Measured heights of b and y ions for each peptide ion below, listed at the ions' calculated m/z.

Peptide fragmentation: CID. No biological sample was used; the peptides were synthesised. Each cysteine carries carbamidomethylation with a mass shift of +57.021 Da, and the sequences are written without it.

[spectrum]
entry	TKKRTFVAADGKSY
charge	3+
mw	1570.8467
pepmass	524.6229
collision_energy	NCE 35
182.08;700 [y1] 227.62;200 [y4++] 230.15;400 [b2] 269.11;1500 [y2]
285.13;200 [y5++] 308.20;200 [b5++] 356.17;200 [y7++] 358.24;100 [b3]
381.73;1000 [b6++] 397.21;300 [y3] 405.70;400 [y8++] 431.27;5801 [b7++]
454.23;1899 [y4] 466.79;3799 [b8++] 479.24;400 [y9++] 502.31;3999 [b9++]
559.82;5400 [b10++] 569.26;1400 [y5] 588.33;1100 [b11++] 607.81;500 [y11++]
615.39;200 [b5] 640.29;3000 [y6] 652.38;10000 [b12++] 671.86;7202 [y12++]
695.89;1600 [b13++] 711.33;2700 [y7] 762.46;300 [b6] 810.40;500 [y8]
861.53;700 [b7] 932.57;200 [b8] 1003.60;100 [b9] 1175.65;200 [b11]

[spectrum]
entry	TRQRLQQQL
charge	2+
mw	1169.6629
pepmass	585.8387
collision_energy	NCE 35
258.16;3572 [b2] 260.16;893 [y2] 271.66;536 [b4++] 328.20;714 [b5++]
386.21;1608 [b3] 388.22;714 [y3] 392.23;3928 [b6++] 456.26;10000 [b7++]
516.28;893 [y4] 520.29;6250 [b8++] 535.31;3572 [y8++] 542.32;3572 [b4]
629.36;714 [y5] 655.40;1428 [b5] 783.46;1428 [b6] 785.46;2142 [y6]
911.52;357 [b7] 913.52;7856 [y7]

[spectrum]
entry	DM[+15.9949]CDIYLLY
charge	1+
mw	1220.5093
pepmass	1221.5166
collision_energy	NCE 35
538.13;200 [b4] 651.21;600 [b5] 814.27;1200 [b6] 927.36;4199 [b7]
1040.44;10000 [b8]

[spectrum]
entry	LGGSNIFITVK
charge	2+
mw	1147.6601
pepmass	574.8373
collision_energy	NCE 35
171.11;300 [b2] 228.13;400 [b3] 246.18;500 [y2] 315.17;500 [b4]
347.23;4500 [y3] 417.76;100 [y7++] 429.21;800 [b5] 460.31;2400 [y4]
461.27;800 [y8++] 489.78;500 [y9++] 518.30;600 [y10++] 542.29;1899 [b6]
607.38;10000 [y5] 689.36;800 [b7] 720.47;2600 [y6] 802.45;1801 [b8]
834.51;2700 [y7] 903.49;500 [b9] 921.54;1000 [y8] 978.56;3899 [y9]
1002.56;700 [b10] 1035.58;3799 [y10]

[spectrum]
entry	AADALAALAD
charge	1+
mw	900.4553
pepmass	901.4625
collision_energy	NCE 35
442.23;300 [b5] 460.24;100 [y5] 513.27;600 [b6] 584.30;2200 [b7]
697.39;8101 [b8] 768.43;10000 [b9]

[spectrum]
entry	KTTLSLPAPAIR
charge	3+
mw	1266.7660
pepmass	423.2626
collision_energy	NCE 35
175.12;100 [y1] 228.65;2600 [y4++] 288.20;100 [y2] 312.70;10000 [y6++]
322.70;500 [b6++] 359.24;2600 [y3] 369.24;300 [y7++] 371.23;1600 [b7++]
406.75;2600 [b8++] 412.75;900 [y8++] 444.28;100 [b4] 455.27;200 [b9++]
456.29;4900 [y4] 527.33;500 [y5] 531.31;900 [b5] 624.38;2800 [y6]
644.40;5298 [b6] 812.49;900 [b8]

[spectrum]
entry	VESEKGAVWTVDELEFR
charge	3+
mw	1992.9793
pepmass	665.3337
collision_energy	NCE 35
226.12;175 [y3++] 229.12;702 [b2] 315.66;175 [b6++] 316.15;526 [b3]
322.19;2280 [y2] 347.18;175 [y5++] 351.18;351 [b7++] 400.71;351 [b8++]
445.19;702 [b4] 451.23;3684 [y3] 454.23;1228 [y7++] 493.75;1228 [b9++]
504.75;1404 [y8++] 544.27;4561 [b10++] 564.31;2983 [y4] 573.29;1404 [b5]
593.81;5264 [b11++] 597.79;2106 [y9++] 630.31;2632 [b6] 647.33;10000 [y10++]
651.32;7192 [b12++] 682.85;526 [y11++] 693.36;2456 [y5] 701.35;1228 [b7]
711.36;877 [y12++] 715.84;4036 [b13++] 772.39;3333 [b14++] 800.41;3508 [b8]
808.38;9648 [y6] 836.91;5088 [b15++] 839.93;3333 [y14++] 883.44;7368 [y15++]
907.45;3157 [y7] 910.44;2280 [b16++] 947.96;175 [y16++] 986.49;1404 [b9]
1008.50;1228 [y8] 1087.54;877 [b10] 1194.58;351 [y9]

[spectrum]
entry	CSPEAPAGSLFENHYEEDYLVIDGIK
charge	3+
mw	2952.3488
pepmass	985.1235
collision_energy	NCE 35
317.22;132 [y3] 474.17;132 [b4] 545.20;527 [b5] 644.40;132 [y6]
757.48;132 [y7] 797.39;263 [y13++] 854.41;263 [y14++] 895.38;263 [b16++]
918.94;263 [y15++] 920.55;263 [y8] 959.90;132 [b17++] 1049.01;263 [y17++]
1092.53;132 [y18++] 1098.94;132 [b19++] 1121.04;263 [y19++] 1156.56;263 [y20++]
1164.61;132 [y10] 1205.08;10000 [y21++] 1240.60;1975 [y22++] 1246.54;132 [b12]
1305.12;527 [y23++] 1319.08;132 [b23++] 1353.65;7763 [y24++]

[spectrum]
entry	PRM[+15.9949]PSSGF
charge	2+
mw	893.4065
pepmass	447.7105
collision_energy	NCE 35
166.09;10000 [y1] 223.11;5474 [y2] 254.16;3396 [b2] 293.14;1132 [b5++]
310.14;4341 [y3] 336.66;3020 [b6++] 365.17;7734 [b7++] 397.17;755 [y4]
399.18;755 [y7++] 401.20;6226 [b3] 494.22;5283 [y5] 498.25;189 [b4]
585.28;6792 [b5] 641.26;2830 [y6] 672.31;6792 [b6] 729.33;8867 [b7]
797.36;1321 [y7]

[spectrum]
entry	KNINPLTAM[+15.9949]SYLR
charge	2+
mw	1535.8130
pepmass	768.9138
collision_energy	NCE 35
356.23;1035 [b3] 391.23;345 [b7++] 470.27;690 [b4] 534.28;345 [y9++]
538.30;690 [y4] 591.30;690 [y10++] 680.41;1724 [b6] 685.33;690 [y5]
704.87;690 [y12++] 756.37;1724 [y6] 781.46;345 [b7] 857.42;2069 [y7]
970.50;690 [y8] 1067.56;10000 [y9] 1181.60;3794 [y10] 1294.68;1724 [y11]
1362.71;345 [b12] 1408.73;1035 [y12]